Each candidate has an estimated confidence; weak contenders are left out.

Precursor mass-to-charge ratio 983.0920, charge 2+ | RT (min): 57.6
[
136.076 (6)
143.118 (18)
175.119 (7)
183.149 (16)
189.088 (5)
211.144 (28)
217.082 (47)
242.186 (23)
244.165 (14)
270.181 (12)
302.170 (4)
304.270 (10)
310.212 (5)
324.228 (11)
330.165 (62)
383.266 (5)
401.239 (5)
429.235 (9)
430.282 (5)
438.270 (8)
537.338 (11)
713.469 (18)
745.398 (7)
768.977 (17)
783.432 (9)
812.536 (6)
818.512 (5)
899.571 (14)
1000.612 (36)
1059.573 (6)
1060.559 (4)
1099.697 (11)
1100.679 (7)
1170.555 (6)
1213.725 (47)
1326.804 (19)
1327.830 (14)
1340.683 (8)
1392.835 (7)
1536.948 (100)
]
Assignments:
175.119,y1
430.282,y4
713.469,y7
812.536,y8
899.571,y9
1000.612,y10
1099.697,y11
1213.725,y12
1326.804,y13
1536.948,y15
768.977,y15++
818.512,y16++
217.082,b2
330.165,b3
429.235,b4
189.088,a2
302.170,a3
401.239,a4
183.149,int. PL-CO
211.144,int. PL
270.181,int. VGL
310.212,int. IVP
324.228,int. PLI
383.266,int. VGLL
438.270,int. PLIN
537.338,int. PLINV
First choice: SEIVPLINVTSVGLLGVVR (confidence 0.99)
Modified residues: none
Monoisotopic mass: 1964.1670 Da
Measured neutral mass: 1964.169 Da

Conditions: In terms of species, the sample is from Toxoplasma gondii GT1. The peptides come from proteins digested with trypsin. Data were collected on Q Exactive.